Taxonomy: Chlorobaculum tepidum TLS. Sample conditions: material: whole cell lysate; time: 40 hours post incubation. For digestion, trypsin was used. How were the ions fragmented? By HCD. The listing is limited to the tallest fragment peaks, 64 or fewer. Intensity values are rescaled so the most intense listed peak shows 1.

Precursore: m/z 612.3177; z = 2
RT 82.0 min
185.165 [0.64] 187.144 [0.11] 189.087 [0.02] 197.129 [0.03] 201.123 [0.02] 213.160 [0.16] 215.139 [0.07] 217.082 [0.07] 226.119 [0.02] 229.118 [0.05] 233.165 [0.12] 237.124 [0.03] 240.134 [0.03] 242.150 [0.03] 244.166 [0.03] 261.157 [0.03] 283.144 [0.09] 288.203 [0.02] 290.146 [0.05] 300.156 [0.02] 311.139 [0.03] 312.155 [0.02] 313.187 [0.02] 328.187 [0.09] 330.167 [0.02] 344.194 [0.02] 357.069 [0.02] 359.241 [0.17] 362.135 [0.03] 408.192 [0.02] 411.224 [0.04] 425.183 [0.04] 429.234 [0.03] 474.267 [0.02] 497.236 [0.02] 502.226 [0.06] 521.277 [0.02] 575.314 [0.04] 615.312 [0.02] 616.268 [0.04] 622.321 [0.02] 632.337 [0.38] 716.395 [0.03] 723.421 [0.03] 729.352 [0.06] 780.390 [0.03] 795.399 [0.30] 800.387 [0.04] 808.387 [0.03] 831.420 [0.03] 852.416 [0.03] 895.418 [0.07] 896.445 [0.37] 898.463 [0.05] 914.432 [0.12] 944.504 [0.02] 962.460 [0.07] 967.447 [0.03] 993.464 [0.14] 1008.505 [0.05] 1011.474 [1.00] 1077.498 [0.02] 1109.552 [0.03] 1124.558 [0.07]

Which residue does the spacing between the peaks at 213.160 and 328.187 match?
The gap equals 115.027 and corresponds to aspartate (D), which has a residue mass of 115.027.

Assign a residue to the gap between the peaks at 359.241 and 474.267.
The difference is 115.026, which corresponds to aspartate (D), residue mass 115.027.

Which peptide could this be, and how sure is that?
- VIDTYGTDALR (confident, 99%)

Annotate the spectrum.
[(185.165, "a2"), (189.087, "int DT-CO"), (201.123, "int ID-CO"), (213.160, "b2"), (217.082, "int DT"), (229.118, "int ID"), (288.203, "y2"), (300.156, "int DAL"), (312.155, "int IDT-H2O"), (328.187, "b3"), (330.167, "int IDT"), (359.241, "y3"), (411.224, "b4-H2O"), (429.234, "b4"), (474.267, "y4"), (497.236, "y9-H2O++"), (575.314, "y5"), (615.312, "y6-NH3"), (632.337, "y6"), (795.399, "y7"), (896.445, "y8"), (993.464, "y9-H2O"), (1011.474, "y9"), (1124.558, "y10")]
Likely also present: ITIDSATLM(ox)NK, charge 2, m/z 611.82; its peaks: b2 215.139, y2 261.157, y3 408.192, y4 521.277, y5 622.321, y7 780.390, y8 895.418, y9 1008.505, y10 1109.552